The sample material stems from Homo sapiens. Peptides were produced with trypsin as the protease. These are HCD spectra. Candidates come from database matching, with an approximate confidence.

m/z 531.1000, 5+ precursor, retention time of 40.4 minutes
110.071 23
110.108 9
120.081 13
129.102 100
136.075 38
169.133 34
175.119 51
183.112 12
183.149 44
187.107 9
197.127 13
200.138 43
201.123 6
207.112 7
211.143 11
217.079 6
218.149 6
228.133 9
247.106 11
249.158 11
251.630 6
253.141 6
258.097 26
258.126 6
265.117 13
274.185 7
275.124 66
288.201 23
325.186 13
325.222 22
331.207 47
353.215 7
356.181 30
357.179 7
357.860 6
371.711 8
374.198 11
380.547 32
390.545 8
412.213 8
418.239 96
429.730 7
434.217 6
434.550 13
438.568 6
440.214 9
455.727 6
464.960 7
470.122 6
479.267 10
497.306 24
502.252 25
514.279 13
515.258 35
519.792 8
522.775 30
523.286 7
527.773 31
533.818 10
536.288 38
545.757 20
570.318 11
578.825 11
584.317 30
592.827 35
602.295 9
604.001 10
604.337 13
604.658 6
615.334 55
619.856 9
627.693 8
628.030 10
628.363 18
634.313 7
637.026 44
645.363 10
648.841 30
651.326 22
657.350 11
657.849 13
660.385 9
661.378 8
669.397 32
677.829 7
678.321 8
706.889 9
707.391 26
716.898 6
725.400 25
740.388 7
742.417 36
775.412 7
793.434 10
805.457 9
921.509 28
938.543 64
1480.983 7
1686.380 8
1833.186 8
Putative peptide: HHVQIKDVNLEVTAKPVPLNSGVR as its M+1 isotope
Match confidence: 0.90
Also possible: none close
Mods: none
Molecular formula: C117H196N36O34
Theoretical neutral mass: 2649.4715 Da
Intensity explained: 65%
Bonds covered: 19 of 23
Protein's organism: Homo sapiens
Residues the ladder does not order: K6-D7, T13-A14, L19-N20
Peak annotations: 110.071 = Imm-H | 169.133 = PV-28 internal | 175.119 = y1 | 183.112 = VT-18 internal | 183.149 = PL-28 internal | 197.127 = PV internal | 200.138 = AK internal | 201.123 = VT internal | 211.143 = PL internal | 228.133 = VQ internal | 251.630 = b4^2 | 274.185 = y2 | 275.124 = b2 | 325.186 = PLN internal | 325.222 = KPV internal | 331.207 = y3 | 356.181 = b3-18 | 357.860 = b9^3 | 371.711 = y7^2 | 374.198 = b3 | 418.239 = y4 | 429.730 = b7^2 | 438.568 = b11^3 | 479.267 = b8^2 | 502.252 = b4 | 514.279 = y5-18 | 515.258 = y5-17 | 527.773 = b9-17^2 | 533.818 = y10^2 | 536.288 = b9^2 | 584.317 = b10-17^2 | 592.827 = b10^2 | 604.001 = b16^3 | 604.337 = b16^3 13C | 615.334 = b5 | 619.856 = y12^2 | 637.026 = b17^3 | 645.363 = y6 | 648.841 = b11-17^2 | 657.350 = b11^2 | 657.849 = b11^2 13C | 660.385 = y13-18^2 | 669.397 = y13^2 | 706.889 = b12^2 | 707.391 = b12^2 13C | 725.400 = y7-17 | 742.417 = y7 | 921.509 = y9-17 | 938.543 = y9